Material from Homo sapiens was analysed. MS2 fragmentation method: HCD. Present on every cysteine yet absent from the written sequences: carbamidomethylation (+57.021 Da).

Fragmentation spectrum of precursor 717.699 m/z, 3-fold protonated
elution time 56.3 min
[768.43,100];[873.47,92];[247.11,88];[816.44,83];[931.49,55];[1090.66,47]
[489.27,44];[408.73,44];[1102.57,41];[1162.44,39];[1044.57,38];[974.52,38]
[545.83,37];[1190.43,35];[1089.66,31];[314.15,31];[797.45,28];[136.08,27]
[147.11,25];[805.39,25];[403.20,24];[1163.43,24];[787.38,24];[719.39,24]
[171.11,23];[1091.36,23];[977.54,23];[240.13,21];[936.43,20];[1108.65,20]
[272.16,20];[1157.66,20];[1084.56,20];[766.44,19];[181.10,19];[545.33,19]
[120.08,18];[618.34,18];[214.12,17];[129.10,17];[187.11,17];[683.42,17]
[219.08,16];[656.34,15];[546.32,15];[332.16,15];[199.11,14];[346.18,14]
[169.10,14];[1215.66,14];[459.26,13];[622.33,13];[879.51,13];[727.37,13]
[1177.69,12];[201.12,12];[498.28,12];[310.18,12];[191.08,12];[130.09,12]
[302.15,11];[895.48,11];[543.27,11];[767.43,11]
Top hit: MSLAMTGLMLGATGPTETQIK [99%]
Bond coverage: 12 of 20
From protein: Protein Z-dependent protease inhibitor (SERPINA10, Q9UK55)
Measured neutral mass: 2150.075 Da
Order taken from the database: M1-S2, M5-L8, G11-A12, E17-I20
Peak labels:
129.10 y1-18
130.09 y1-17
147.11 y1
191.08 a2
219.08 b2
272.16 int. SLA
302.15 int. GLM
314.15 b3-18
332.16 b3
403.20 b4
408.73 y7^2
543.27 y11-17^2
618.34 y5
719.39 y6
787.38 b8-18
805.39 b8
816.44 y7
873.47 y8
936.43 b9
974.52 y9
1084.56 y11-18
1102.57 y11
1215.66 y12